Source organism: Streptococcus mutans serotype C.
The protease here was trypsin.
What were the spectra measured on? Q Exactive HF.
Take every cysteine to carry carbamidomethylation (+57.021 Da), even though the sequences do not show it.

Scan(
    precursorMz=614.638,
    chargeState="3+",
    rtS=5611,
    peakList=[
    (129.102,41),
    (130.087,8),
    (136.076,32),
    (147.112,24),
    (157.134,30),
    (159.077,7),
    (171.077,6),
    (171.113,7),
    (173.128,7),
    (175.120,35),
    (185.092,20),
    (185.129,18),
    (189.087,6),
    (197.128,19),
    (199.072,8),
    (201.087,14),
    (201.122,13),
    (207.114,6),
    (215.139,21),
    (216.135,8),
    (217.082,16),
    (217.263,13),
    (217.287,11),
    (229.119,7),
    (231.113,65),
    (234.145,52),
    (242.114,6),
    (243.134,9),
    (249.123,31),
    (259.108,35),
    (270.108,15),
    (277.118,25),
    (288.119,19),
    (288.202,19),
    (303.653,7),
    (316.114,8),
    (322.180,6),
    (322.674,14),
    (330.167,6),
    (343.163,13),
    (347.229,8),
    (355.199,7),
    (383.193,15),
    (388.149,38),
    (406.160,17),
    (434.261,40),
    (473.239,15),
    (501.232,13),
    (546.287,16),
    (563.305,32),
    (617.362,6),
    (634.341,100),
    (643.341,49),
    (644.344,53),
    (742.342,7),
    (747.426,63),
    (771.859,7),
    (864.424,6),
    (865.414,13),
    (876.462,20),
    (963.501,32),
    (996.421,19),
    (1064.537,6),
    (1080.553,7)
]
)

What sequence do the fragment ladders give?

The precursor ion (m/z 614.638, charge 3+) has a neutral mass of 1840.892 Da.

We read the y series from the C-terminus, starting from water plus a proton (19.018):
y1 147.112: +128.094 = K
y2 234.145: +87.033 = S
y3 347.229: +113.084 = L/I
y4 434.261: +87.032 = S
y5 563.305: +129.044 = E
y6 634.341: +71.036 = A
y7 747.426: +113.085 = L/I
y8 876.462: +129.036 = E
y9 963.501: +87.039 = S
y10 1064.537: +101.036 = T
What is left from the last y ion to MH+: 777.36 = an unresolved gap

The b series goes from the N-terminus, and its starting value is a proton (1.007):
b2 277.118: +276.111 = perhaps E + F (order unknown)
b3 406.160: +129.042 = E

Given the precursor mass, the b ion at 406.160 and the y ion at 1064.537 break bonds that are 372.21 apart: an unresolved gap

Partial sequence: [gap 276.111]E[gap 372.21]TSELAESLSK. L stands for leucine or isoleucine, which have the same mass.

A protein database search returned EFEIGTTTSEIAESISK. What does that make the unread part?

276.111 Da is EF, whose residues add up to 276.111.
372.21 Da is IGTT, whose residues add up to 372.201.
The whole peptide comes to 1840.894 Da, against 1840.892 measured.

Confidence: secure
Annotation: y1-18 129.102; y1-17 130.087; y1 147.112; int IA-28 157.134; int GT 159.077; int TS-18 171.077; int IG 171.113; int SI-28 173.128; int IA 185.129; int TS 189.087; int SE-18 199.072; int AE 201.087; int SI 201.122; int EI-28 215.139; y2-18 216.135; int SE 217.082; y2 234.145; int EI 243.134; a2 249.123; b2-18 259.108; int AES-18 270.108; b2 277.118; int AES 288.119; int SEI 330.167; y3 347.229; b3-18 388.149; b3 406.160; y4 434.261; b4-18 501.232; y5 563.305; y6 634.341; y7 747.426; y8 876.462; y9 963.501; y10 1064.537